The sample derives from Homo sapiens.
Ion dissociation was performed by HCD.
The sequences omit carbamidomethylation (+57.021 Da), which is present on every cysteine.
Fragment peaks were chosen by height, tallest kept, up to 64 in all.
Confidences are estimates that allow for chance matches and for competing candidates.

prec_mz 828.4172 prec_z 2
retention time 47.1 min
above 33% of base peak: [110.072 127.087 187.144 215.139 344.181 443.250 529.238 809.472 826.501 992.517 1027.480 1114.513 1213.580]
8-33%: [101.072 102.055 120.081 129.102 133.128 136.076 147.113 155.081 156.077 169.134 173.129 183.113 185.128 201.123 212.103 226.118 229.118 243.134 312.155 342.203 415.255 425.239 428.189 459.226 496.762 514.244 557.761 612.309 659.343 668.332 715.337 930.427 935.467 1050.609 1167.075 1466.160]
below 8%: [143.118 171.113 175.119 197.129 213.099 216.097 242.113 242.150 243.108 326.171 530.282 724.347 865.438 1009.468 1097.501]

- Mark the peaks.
  - y1+ +H, 156.077
- y2+ +G, 213.099
- y5+ +GSA, 428.189
- y6+ +T, 529.238
- y8+ +SV, 715.337
- y10+ +SQ, 930.427
- y11+ +P, 1027.480
- y11++, 514.244
- y12+ +S, 1114.513
- y12++, 557.761
- y13+ +V, 1213.580
- b2+ +TL, 215.139
- b3+ +E, 344.181
- b4+ +V, 443.250
- y11-H2O+, 1009.468
- b2-H2O+, 197.129
- b3-H2O+, 326.171
- b4-H2O+, 425.239
- a2+, 187.144
- a4+, 415.255
- internal-VT-CO, 173.129
- internal-VT-H2O, 183.113
- internal-VT, 201.123
- internal-SQ, 216.097
- internal-EV, 229.118
- internal-LE, 243.134
- internal-LEV, 342.203
- Imm-Q, 101.072
- Imm-E, 102.055
- Imm-H, 110.072

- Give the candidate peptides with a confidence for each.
  1) TLEVVSPSQSVTGSAGH | almost certain, 99%

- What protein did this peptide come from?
  Microtubule-associated protein 1B (MAP1B, P46821), residues 1317 to 1333.

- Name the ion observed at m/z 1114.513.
  Peak m/z 1114.513 -> y12+: the last 12 residues (SPSQSVTGSAGH), charge 1+.

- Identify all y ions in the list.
  y1, y2, y5, y6, y8, y10, y11, y12 and y13.

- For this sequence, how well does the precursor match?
  Theory gives m/z 828.4154; the error is then +2.2 ppm.